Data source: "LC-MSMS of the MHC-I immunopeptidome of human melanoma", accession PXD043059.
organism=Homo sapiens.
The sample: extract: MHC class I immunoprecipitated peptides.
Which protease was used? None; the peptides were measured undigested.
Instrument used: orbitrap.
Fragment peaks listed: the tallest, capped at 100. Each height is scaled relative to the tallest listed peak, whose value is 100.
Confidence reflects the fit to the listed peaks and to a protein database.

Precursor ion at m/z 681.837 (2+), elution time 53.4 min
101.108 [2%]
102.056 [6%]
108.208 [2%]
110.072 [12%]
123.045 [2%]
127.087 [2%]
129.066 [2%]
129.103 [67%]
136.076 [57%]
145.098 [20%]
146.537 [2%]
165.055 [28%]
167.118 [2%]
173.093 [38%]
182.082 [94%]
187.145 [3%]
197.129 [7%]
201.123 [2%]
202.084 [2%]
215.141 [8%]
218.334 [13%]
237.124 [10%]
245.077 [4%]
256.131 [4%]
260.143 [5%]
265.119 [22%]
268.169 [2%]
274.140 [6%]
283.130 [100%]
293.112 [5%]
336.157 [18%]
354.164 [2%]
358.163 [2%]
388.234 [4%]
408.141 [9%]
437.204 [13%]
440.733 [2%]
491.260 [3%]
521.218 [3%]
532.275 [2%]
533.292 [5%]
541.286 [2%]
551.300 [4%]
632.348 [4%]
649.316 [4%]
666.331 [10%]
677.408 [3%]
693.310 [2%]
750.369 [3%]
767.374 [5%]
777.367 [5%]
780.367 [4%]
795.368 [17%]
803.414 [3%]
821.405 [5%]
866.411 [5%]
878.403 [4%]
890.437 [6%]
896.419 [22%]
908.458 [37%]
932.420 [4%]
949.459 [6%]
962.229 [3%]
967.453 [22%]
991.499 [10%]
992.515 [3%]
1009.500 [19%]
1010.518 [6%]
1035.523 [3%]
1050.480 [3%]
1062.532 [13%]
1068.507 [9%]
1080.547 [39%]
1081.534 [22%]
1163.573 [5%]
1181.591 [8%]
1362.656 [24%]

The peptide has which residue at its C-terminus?
The residue is tyrosine (Y).

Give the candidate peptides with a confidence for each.
KMKYDEITATY
Est. probability: 99%

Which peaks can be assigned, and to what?
- a1, 101.108
- immonium E, 102.056
- immonium Y, 136.076
- int TA-CO, 145.098
- int TA, 173.093
- y1, 182.082
- int IT-CO, 187.145
- int IT-H2O, 197.129
- int IT, 215.141
- int DE, 245.077
- int TAT-H2O, 256.131
- b2, 260.143
- y2-H2O, 265.119
- int TAT, 274.140
- y2, 283.130
- y3-H2O, 336.157
- y3, 354.164
- int DEI, 358.163
- b3, 388.234
- int YDE, 408.141
- y4-H2O, 437.204
- b4-H2O, 533.292
- b4, 551.300
- b5, 666.331
- a6, 767.374
- b6-H2O, 777.367
- b6, 795.368
- b7-H2O, 890.437
- b7, 908.458
- b8-H2O, 991.499
- b8, 1009.500
- b9-H2O, 1062.532
- b9, 1080.547
- b10-H2O, 1163.573
- b10, 1181.591

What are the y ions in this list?
y1, y2 and y3.

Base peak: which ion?
The annotation at m/z 283.130 is y2, which stands for the last 2 residues (TY), charge 1+.